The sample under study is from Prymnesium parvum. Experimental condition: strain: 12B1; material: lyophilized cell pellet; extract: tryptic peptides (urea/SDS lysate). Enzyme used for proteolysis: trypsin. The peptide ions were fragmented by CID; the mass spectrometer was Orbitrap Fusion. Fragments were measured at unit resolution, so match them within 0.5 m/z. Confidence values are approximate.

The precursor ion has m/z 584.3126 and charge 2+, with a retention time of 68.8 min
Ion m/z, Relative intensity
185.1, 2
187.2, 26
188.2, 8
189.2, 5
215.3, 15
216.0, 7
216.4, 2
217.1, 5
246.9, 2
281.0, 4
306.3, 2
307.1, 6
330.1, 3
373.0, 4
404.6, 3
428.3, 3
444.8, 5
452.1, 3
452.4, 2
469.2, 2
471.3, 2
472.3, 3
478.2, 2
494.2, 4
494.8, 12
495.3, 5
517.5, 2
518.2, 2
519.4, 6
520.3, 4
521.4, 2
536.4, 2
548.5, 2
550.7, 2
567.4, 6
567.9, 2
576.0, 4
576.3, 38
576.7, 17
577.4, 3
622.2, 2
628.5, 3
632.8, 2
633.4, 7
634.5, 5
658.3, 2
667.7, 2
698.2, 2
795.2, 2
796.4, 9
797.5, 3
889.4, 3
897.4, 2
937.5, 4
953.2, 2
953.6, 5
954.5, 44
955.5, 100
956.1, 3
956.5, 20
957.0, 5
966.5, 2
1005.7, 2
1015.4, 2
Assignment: TIGTYIDVTGK
Assignment confidence: 90%
Modified residues: none
Chemical formula: C52H86N12O18
Theoretical neutral mass: 1166.6183 Da
Mass error: -6.6 ppm
Bond coverage: 3 of 10
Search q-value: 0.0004
Protein match: Uncharacterized protein (AB1Y20_013992, A0AB34IHB8)
Protein's organism: Prymnesium parvum
Measured neutral mass: 1166.611 Da
Ion assignments:
187.2  a2 or y2-NH3
215.3  b2
519.4  y5
536.4  b5
576.3  precursor-NH3^2
953.6  y9